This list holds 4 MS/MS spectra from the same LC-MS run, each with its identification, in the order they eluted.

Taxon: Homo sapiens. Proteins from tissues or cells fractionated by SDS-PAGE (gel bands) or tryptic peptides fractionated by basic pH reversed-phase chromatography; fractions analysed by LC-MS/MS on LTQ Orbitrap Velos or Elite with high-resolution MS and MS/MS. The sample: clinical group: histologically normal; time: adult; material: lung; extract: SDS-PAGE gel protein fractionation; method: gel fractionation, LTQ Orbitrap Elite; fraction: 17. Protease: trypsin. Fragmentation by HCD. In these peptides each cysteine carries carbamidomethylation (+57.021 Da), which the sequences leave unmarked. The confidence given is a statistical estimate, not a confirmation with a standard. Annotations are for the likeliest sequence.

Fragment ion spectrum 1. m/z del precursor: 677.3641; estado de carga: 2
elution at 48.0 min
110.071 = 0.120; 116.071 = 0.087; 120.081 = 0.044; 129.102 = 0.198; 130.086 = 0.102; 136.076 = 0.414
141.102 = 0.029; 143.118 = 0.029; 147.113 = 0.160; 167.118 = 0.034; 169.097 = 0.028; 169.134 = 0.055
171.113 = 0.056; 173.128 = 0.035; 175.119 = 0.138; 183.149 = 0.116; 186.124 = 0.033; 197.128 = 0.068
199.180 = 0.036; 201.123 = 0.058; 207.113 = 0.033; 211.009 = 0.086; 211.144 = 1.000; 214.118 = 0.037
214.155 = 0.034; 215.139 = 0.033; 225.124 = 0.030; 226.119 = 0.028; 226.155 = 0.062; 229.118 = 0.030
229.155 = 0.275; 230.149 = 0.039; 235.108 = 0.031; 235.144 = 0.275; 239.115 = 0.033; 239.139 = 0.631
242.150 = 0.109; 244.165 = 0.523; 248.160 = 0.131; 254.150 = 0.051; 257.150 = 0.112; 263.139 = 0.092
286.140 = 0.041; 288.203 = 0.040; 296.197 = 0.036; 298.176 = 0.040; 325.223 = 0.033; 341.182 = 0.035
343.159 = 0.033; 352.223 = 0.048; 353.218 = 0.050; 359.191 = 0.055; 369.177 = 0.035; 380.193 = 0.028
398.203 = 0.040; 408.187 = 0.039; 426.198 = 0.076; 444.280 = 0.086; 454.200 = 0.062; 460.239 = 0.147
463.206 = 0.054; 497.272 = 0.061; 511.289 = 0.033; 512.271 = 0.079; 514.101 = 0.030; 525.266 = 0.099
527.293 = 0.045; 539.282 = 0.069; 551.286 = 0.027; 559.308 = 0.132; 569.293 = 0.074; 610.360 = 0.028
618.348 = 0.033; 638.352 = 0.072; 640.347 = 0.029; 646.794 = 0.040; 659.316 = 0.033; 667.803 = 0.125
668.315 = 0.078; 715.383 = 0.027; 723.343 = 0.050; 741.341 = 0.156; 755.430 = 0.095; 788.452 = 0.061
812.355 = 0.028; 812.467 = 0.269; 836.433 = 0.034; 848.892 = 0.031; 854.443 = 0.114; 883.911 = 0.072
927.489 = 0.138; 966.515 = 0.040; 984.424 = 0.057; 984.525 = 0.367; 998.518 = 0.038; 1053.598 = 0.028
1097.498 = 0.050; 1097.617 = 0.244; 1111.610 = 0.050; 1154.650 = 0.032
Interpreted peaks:
ion	m/z
y1	147.113
y2	244.165
y3	359.191
y4	460.239
y5	559.308
y7	755.430
b2	257.150
y1-18	129.102
y1-17	130.086
y2-18	226.155
y3-18	341.182
b2-18	239.139
b3-18	352.223
a1	116.071
a2	229.155
internal GPV	254.150
internal LGD	286.140
internal PVV	296.197
internal LGDG	343.159
internal GPVV	353.218
internal DGPV	369.177
internal PVVTD	512.271
Leading candidate: (ac)-TLLGDGPVVTDPK
Match probability: 99%
Runners-up: none in contention
Intensity explained: 31% | Protein: Rho GDP-dissociation inhibitor 2 (ARHGDIB, P52566) | Species: Homo sapiens

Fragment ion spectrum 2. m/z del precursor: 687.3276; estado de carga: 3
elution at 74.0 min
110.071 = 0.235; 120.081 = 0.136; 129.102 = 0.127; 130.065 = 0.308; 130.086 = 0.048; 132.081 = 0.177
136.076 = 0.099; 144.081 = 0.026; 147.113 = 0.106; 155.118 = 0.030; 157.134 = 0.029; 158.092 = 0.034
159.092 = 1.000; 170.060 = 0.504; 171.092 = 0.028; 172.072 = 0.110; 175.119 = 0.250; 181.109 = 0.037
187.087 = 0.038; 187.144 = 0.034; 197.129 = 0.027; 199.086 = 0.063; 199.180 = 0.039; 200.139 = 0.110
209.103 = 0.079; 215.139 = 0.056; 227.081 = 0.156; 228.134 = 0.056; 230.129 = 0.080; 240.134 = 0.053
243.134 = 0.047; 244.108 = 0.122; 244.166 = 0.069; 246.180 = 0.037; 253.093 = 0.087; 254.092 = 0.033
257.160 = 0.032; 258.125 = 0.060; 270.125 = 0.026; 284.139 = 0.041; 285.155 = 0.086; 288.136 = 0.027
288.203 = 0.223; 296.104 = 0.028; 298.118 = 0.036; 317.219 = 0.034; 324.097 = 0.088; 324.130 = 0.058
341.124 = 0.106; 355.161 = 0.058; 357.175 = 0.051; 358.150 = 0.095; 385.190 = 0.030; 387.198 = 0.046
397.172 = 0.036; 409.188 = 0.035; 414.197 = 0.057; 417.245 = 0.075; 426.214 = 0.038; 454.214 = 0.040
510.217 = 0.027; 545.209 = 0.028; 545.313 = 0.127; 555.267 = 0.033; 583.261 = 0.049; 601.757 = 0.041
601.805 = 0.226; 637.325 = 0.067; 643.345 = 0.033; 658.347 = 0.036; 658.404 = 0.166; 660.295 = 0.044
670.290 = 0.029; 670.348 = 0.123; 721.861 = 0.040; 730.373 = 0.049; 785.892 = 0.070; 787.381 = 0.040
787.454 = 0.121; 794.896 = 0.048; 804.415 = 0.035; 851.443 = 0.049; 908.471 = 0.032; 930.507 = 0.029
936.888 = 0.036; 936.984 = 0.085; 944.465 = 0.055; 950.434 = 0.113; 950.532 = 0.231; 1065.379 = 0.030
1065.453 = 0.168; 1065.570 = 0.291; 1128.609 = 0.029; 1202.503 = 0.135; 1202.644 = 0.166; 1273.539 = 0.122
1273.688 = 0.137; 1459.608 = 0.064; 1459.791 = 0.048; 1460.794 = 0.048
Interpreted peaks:
ion	m/z
y1	175.119
y2	288.203
y3	417.245
b2	244.108
b3	358.150
y1-17	158.092
b3-17	341.124
internal GNI	285.155
internal AHD	324.130
internal NIE	357.175
internal GNIE	414.197
H immonium	110.071
Y immonium	136.076
W immonium	159.092
Leading candidate: WGNIEWAHDYELQELR as its M+1 isotope
Match probability: 90%
Runners-up: none in contention
Intensity explained: 27% | Protein: ATP synthase mitochondrial F1 complex assembly factor 2 (ATPAF2, Q8N5M1) | Species: Homo sapiens

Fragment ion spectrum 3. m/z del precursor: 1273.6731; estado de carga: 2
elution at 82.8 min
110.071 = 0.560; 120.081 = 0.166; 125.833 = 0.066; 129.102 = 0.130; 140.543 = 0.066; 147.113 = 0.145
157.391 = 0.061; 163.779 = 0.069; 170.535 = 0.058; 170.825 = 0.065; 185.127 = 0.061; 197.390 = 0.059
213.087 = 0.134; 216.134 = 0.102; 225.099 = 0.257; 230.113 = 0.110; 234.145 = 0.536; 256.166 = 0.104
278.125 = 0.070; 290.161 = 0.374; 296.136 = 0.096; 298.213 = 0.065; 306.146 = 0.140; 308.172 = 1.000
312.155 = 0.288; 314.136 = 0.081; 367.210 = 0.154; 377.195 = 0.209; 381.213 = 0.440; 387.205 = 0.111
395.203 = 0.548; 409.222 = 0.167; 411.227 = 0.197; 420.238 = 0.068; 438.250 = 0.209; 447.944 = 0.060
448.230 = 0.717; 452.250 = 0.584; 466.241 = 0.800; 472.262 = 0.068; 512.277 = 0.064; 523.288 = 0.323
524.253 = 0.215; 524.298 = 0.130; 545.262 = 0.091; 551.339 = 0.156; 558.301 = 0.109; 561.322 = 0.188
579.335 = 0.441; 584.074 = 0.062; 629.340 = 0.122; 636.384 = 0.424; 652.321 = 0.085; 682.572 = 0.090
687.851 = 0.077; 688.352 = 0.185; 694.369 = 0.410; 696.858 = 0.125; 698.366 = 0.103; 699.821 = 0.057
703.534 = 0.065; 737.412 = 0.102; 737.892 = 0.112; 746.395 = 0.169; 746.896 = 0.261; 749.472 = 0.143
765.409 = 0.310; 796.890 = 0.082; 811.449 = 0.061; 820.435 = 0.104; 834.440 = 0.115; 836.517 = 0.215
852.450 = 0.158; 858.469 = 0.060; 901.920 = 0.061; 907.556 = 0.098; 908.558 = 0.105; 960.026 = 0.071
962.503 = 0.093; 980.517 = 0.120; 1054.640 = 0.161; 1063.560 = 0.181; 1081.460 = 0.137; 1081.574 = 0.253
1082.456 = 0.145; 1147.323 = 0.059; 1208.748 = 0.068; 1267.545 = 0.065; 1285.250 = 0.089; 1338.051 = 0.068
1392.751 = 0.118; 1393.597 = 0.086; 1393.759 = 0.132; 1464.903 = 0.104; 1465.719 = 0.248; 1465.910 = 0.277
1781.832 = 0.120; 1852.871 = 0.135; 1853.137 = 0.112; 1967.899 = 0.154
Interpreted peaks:
ion	m/z
y1	147.113
y2	234.145
y3	381.213
y4	452.250
y5	523.288
b3	308.172
b4	395.203
b5	466.241
y1-18	129.102
y2-18	216.134
b3-18	290.161
b4-18	377.195
b5-18	448.230
a4	367.210
internal AI	185.127
internal PD	213.087
internal HS	225.099
internal QT	230.113
internal LAA	256.166
internal HSA-18	278.125
internal HSA	296.136
internal ILA	298.213
internal FAS	306.146
internal PDV	312.155
internal TPD	314.136
internal IHSA	409.222
internal PDVV	411.227
H immonium	110.071
F immonium	120.081
Leading candidate: GIHSAIDASQTPDVVFASILAAFSK as its M+1 isotope
Match probability: 90%
Runners-up: none in contention
Intensity explained: 48% | Protein: Adenylate kinase 2, mitochondrial (AK2, P54819) | Species: Homo sapiens

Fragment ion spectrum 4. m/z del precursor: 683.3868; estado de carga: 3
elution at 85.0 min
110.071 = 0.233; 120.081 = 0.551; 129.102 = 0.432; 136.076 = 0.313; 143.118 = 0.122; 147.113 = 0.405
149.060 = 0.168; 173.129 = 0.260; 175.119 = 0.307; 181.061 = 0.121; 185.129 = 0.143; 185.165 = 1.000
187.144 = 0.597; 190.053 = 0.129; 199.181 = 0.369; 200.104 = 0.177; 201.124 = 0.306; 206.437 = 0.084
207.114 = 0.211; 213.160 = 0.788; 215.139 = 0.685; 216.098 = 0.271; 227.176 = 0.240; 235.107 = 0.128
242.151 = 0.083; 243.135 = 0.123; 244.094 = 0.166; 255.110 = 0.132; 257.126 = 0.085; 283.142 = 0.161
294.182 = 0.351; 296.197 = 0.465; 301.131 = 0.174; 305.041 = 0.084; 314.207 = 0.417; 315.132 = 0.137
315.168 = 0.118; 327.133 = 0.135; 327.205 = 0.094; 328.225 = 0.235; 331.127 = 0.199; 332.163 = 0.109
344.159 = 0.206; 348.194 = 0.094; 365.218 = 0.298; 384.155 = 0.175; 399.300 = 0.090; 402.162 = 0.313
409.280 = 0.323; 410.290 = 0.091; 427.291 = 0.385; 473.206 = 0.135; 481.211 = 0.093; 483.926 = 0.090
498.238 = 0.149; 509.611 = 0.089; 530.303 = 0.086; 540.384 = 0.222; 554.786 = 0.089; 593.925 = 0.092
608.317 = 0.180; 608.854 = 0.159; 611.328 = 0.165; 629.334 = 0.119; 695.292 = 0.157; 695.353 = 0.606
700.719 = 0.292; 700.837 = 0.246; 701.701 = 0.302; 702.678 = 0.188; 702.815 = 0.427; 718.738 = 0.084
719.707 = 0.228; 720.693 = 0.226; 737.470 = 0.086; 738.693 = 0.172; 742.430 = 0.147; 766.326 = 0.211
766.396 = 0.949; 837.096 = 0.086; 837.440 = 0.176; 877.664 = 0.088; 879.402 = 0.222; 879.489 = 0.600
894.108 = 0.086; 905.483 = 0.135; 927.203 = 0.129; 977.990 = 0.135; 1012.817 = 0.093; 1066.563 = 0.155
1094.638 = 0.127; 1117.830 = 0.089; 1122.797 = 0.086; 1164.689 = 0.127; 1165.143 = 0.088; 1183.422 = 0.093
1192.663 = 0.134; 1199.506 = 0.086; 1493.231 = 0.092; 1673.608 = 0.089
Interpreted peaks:
ion	m/z
y1	147.113
y2	294.182
y3	365.218
b2	213.160
b3	314.207
b4	427.291
y1-18	129.102
y3-17	348.194
b3-18	296.197
b4-18	409.280
a2	185.165
a4	399.300
internal NEA	315.132
internal TLI	328.225
internal SNE	331.127
internal SQQ	344.159
internal ASNE	402.162
F immonium	120.081
Leading candidate: LVTLISQQATLLASNEAFK as its M+1 isotope
Match probability: 90%
Runners-up: none in contention
Intensity explained: 30% | Protein: B-cell receptor-associated protein 31 (BCAP31, P51572) | Species: Homo sapiens